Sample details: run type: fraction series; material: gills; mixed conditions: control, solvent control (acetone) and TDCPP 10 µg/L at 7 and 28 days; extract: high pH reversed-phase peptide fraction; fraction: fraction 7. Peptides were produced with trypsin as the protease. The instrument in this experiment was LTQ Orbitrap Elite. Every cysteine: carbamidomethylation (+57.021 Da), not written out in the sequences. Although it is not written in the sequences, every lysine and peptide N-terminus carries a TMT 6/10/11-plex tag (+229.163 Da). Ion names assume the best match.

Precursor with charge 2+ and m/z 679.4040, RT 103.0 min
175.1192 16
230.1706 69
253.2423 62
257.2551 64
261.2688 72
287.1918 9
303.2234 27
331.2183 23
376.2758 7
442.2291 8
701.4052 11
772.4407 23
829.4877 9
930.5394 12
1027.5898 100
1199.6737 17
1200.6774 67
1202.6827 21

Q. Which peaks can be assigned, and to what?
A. 175.1192 (y(1) +R), 829.4877 (y(8)), 930.5394 (y(9) +T), 1027.5898 (y(10) +P), 331.2183 (b(1) +T), 701.4052 (b(5)), 772.4407 (b(6) +A), 303.2234 (a(1)), 442.2291 (internal PTTAA), 230.1706 (cleaved tag)

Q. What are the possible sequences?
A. TPTTAALANLR
Est. probability: 0.99

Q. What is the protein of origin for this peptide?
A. Uncharacterized protein (MGAL_10B026829, A0A8B6HMS4), residues 852 to 862.

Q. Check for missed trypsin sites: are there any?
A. None were missed.

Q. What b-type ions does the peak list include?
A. b1, b5 and b6.